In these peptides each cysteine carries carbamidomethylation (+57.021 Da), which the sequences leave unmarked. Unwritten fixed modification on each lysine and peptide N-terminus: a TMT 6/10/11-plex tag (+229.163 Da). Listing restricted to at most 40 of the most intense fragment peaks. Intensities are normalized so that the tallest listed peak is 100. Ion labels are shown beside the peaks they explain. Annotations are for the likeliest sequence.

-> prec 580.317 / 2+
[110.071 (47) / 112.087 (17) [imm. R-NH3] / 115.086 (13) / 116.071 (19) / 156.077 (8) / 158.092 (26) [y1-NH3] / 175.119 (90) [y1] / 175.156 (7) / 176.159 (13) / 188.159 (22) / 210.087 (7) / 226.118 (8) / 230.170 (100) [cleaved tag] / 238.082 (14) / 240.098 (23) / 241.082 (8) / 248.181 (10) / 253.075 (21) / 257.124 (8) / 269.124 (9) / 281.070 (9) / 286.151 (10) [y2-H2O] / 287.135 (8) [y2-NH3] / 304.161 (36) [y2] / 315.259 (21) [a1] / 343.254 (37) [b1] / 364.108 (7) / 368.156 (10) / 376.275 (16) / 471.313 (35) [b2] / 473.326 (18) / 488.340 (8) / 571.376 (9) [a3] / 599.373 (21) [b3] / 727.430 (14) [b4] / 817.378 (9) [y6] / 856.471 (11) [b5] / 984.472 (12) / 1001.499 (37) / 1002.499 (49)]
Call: LQQQEER
Assignment confidence: almost certain, 99%
Mods: only the fixed ones; Calculated mass: 1158.6196 Da; Share of listed intensity explained: 52%; Source protein: A-kinase anchor protein 17A (AKAP17A, Q02040); Location: 400-406; Neutral mass: 1158.619 Da; Order not shown by the fragments: none

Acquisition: The sample was obtained from Homo sapiens. Conditions of this sample: strain: KKU-100; material: biliary tract cancer cells; extract: whole proteome. Enzymatic digestion was performed using trypsin. The instrument in this experiment was Q Exactive.